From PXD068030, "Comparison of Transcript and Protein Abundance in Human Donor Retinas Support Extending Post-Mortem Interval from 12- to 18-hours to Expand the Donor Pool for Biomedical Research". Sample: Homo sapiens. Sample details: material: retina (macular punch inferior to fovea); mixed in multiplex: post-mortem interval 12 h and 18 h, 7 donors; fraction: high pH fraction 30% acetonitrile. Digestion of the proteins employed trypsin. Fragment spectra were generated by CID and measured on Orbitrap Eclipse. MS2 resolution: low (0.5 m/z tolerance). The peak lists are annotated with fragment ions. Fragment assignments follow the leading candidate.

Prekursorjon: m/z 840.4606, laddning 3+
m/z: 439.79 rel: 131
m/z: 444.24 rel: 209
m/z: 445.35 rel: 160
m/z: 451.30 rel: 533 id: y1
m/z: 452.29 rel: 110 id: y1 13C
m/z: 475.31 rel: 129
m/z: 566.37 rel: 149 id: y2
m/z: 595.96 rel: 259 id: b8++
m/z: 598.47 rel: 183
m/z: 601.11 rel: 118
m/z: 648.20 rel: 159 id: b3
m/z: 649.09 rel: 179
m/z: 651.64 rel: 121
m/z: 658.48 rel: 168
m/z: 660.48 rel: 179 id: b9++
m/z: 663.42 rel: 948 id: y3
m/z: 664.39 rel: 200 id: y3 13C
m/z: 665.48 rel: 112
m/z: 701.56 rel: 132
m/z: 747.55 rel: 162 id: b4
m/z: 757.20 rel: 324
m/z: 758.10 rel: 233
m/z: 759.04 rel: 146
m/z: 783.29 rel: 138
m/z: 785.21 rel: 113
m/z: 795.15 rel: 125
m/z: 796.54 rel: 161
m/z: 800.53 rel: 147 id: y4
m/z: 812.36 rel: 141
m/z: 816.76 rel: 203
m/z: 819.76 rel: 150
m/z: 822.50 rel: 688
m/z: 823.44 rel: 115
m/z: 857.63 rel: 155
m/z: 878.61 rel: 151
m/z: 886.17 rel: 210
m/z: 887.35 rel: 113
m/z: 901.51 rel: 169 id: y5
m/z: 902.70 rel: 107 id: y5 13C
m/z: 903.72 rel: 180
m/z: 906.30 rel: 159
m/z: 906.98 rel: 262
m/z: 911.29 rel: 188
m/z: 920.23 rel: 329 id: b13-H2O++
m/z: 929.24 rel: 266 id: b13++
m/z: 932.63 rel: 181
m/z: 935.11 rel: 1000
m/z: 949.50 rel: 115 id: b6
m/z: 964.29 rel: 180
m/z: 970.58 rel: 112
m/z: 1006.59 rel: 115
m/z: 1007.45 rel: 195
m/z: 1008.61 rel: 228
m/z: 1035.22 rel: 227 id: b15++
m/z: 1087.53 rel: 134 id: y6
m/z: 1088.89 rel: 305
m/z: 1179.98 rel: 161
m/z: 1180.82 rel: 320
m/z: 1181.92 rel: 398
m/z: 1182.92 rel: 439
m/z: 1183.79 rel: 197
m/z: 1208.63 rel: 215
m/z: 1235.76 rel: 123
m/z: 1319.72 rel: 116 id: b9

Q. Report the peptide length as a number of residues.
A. A total of 16 residues.

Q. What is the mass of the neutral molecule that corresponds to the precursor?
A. The neutral mass is 2518.360 Da, from (m/z − 1.00728) × 3.

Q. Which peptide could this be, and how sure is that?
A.
1. (+304.21)-TNQVMAQIELWTHPDK(+304.21), probability 99%

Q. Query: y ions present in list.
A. y1, y2, y3, y4, y5 and y6.

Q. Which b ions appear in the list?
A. b3, b4, b6, b8, b9, b13 and b15.